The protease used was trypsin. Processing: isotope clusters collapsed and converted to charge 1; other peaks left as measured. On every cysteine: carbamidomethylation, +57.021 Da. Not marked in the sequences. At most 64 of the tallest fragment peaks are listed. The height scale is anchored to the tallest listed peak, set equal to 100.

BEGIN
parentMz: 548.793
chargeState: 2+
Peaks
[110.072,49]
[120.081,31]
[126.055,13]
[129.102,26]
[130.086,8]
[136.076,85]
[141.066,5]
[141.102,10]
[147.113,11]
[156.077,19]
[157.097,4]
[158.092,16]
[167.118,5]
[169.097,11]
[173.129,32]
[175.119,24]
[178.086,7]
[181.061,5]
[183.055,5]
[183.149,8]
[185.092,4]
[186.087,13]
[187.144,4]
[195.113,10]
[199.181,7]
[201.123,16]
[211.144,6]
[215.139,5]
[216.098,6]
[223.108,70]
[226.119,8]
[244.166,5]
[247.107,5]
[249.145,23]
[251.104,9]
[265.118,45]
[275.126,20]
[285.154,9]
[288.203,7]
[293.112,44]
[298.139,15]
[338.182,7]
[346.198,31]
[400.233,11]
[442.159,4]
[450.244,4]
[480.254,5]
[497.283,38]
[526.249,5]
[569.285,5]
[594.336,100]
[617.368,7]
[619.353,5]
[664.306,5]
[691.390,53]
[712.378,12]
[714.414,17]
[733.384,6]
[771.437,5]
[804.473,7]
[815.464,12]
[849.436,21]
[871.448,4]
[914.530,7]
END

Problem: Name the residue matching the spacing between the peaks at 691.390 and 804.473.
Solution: A residue mass of 113.084, that of leucine or isoleucine (L/I), matches the observed gap of 113.083.

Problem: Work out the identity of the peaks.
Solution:
imm. Y: 136.08
internal PA-CO: 141.10
y1-NH3+: 158.09
internal PP-CO: 167.12
internal PA: 169.10
y1+: 175.12
internal LP-CO: 183.15
internal PP: 195.11
internal LP: 211.14
internal PAG: 226.12
y5++: 249.15
a2+: 265.12
b2+: 293.11
y7++: 346.20
y4+: 400.23
y5-NH3+: 480.25
y5+: 497.28
y6+: 594.34
y7+: 691.39
y8+: 804.47

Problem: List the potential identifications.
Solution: YELPPPPAGR
How sure: confident
Other candidates: none in contention